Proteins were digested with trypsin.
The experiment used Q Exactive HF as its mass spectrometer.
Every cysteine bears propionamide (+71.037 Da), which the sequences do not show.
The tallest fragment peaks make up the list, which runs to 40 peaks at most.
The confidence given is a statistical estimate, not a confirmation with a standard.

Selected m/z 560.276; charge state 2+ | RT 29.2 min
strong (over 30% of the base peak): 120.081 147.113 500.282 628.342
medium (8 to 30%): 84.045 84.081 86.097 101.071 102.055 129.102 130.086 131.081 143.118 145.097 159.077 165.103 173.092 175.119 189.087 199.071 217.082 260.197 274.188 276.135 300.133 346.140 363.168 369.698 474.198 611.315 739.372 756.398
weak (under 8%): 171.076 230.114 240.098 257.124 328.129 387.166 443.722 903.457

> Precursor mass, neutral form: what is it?
Mass (neutral) 1118.537 Da, computed as (m/z − 1.00728) × 2.

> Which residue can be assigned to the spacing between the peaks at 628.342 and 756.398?
They sit 128.056 apart, and that matches glutamine (Q) (residue mass 128.059).

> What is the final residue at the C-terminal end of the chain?
Arginine, i.e. R.

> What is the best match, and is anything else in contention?
1. ESFQQPEVR, probability 0.99

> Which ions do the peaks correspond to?
m/z 84.045: imm(E-H2O)
m/z 101.071: imm(Q)
m/z 102.055: a1
m/z 120.081: imm(F)
m/z 175.119: y1
m/z 189.087: a2
m/z 199.071: b2-H2O
m/z 217.082: b2
m/z 257.124: internal-QQ
m/z 274.188: y2
m/z 276.135: internal-FQ
m/z 346.140: b3-H2O
m/z 363.168: internal-SFQ
m/z 369.698: y6-H2O++
m/z 443.722: y7-NH3++
m/z 474.198: b4-H2O
m/z 500.282: y4
m/z 611.315: y5-NH3
m/z 628.342: y5
m/z 739.372: y6-NH3
m/z 756.398: y6

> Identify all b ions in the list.
b2.